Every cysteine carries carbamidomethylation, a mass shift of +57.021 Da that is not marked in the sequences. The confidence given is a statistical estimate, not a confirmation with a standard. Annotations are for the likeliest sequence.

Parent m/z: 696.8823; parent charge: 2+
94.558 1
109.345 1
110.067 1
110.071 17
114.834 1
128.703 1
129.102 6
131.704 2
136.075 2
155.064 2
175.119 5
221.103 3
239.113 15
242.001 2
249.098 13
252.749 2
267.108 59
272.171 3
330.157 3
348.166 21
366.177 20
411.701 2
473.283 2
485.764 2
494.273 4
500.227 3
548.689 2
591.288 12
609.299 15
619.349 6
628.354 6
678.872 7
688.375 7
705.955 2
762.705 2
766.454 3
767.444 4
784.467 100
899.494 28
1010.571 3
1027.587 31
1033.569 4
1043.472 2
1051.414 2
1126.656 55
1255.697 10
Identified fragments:
| m/z | ion |
|---|---|
| 110.071 | immonium H |
| 175.119 | y1 |
| 239.113 | a2 |
| 249.098 | b2-H2O |
| 267.108 | b2 |
| 348.166 | b3-H2O |
| 366.177 | b3 |
| 473.283 | y4 |
| 494.273 | b4 |
| 591.288 | b5-H2O |
| 609.299 | b5 |
| 619.349 | y11-H2O++ |
| 628.354 | y11++ |
| 688.375 | precursor-NH3++ |
| 766.454 | y7-H2O |
| 767.444 | y7-NH3 |
| 784.467 | y7 |
| 899.494 | y8 |
| 1010.571 | y9-NH3 |
| 1027.587 | y9 |
| 1033.569 | b9 |
| 1126.656 | y10 |
| 1255.697 | y11 |
Rank 1: HEVKDPTLLANR (prob. 99%)
Molecular formula: C60H101N19O19
Monoisotopic mass: 1391.7521 Da
Mass error: -1.5 ppm
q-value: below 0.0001
Neutral mass: 1391.750 Da

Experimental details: Sample source (organism): Prevotella intermedia ATCC 25611 = DSM 20706. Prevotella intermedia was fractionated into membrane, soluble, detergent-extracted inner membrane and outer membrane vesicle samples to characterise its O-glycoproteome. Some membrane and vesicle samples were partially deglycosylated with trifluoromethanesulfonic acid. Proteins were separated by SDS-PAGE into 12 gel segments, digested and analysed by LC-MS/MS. Sample conditions: strain: ATCC 25611. Proteins were proteolysed with trypsin. MS/MS acquired on Orbitrap Fusion Lumos.